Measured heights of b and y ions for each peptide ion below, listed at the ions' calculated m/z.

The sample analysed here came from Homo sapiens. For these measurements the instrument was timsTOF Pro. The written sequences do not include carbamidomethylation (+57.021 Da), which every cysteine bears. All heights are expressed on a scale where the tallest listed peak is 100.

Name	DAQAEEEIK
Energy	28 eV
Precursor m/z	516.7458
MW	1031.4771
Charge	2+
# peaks
389.239 100% y3
386.167 69% b4
718.362 69% y6
315.130 62% b3
647.325 45% y5
917.457 34% y8
846.420 31% y7
518.282 20% y4
$$$$

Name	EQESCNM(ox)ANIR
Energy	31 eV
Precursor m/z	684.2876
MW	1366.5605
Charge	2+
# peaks
288.203 100% y2
620.318 61% y5
981.424 61% y8
734.361 58% y6
387.151 47% b3
473.283 45% y4
894.392 33% y7
402.246 15% y3
$$$$

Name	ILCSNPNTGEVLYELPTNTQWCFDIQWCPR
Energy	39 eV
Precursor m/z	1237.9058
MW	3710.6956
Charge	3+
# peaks
848.872 100% y12 2+
685.334 62% b6
432.202 51% y3
746.340 45% y5
1004.943 45% y15 2+
734.318 44% y10 2+
1061.485 39% y16 2+
618.282 37% y4
974.451 36% y7
1298.641 36% b12
859.424 33% y6
588.281 23% b5
1185.557 15% b11
1264.080 12% y19 2+
$$$$

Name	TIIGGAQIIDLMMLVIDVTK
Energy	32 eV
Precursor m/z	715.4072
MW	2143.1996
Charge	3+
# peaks
513.303 100% b6
787.492 97% y7
641.362 71% b7
1095.641 70% b11
918.533 60% y8
462.256 58% y4
674.408 55% y6
754.446 44% b8
575.340 42% y5
867.530 35% b9
1049.573 34% y9
982.557 13% b10
$$$$

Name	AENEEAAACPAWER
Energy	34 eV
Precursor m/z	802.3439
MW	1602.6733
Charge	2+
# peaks
644.252 100% b6
658.331 55% y5
715.289 52% b7
960.436 46% y8
1031.473 43% y9
786.326 39% b8
818.361 35% y6
304.162 29% y2
573.215 28% b5
889.398 26% y7
1160.515 24% y10
444.173 24% b4
946.357 24% b9
561.278 21% y4
$$$$